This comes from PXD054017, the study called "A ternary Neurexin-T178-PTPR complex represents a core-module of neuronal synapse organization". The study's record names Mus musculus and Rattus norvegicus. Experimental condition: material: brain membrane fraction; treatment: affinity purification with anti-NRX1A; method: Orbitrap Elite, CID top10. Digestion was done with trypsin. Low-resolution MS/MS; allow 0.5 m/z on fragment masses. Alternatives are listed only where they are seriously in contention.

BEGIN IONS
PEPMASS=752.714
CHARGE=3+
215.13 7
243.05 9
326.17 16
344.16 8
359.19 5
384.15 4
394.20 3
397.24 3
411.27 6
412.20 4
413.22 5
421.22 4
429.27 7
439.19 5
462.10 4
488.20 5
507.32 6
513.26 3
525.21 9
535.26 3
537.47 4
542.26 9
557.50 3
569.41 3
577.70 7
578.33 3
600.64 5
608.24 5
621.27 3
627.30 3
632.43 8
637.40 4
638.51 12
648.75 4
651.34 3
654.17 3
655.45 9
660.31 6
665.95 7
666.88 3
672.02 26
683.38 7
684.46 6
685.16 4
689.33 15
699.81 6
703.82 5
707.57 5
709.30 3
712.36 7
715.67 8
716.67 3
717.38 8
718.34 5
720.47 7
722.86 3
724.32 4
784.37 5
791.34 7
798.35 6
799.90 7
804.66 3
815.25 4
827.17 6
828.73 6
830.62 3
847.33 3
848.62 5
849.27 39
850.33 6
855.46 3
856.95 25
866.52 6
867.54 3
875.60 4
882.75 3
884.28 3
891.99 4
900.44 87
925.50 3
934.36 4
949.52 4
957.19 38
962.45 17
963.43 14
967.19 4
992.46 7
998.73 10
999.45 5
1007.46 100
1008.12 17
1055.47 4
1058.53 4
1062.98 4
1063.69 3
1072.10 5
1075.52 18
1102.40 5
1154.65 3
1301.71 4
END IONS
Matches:
#1 LETLSNQNSDC[Carbamidomethyl]KQHIEVLK 0.99
Mods: carbamidomethylation on C11
Molecular formula: C94H158N28O34S
Theoretical neutral mass: 2255.1216 Da
Matched intensity: 44%
Backbone bonds with an ion: 8 of 18
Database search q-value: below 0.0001
Peak identities:
359.19	y3
488.20	y4
866.52	y7
1154.65	y9
799.90	y13^2+
856.95	y14^2+
957.19	y16^2+
638.51	y16^3+
1007.46	y17^2+
672.02	y17^3+
243.05	b2
344.16	b3
1102.40	b10
720.47	y6-H2O
326.17	b3-H2O
215.13	a2
900.44	b8 or y15^2+
998.73	y17-H2O^2+ or b17^2+
867.54	y7 13C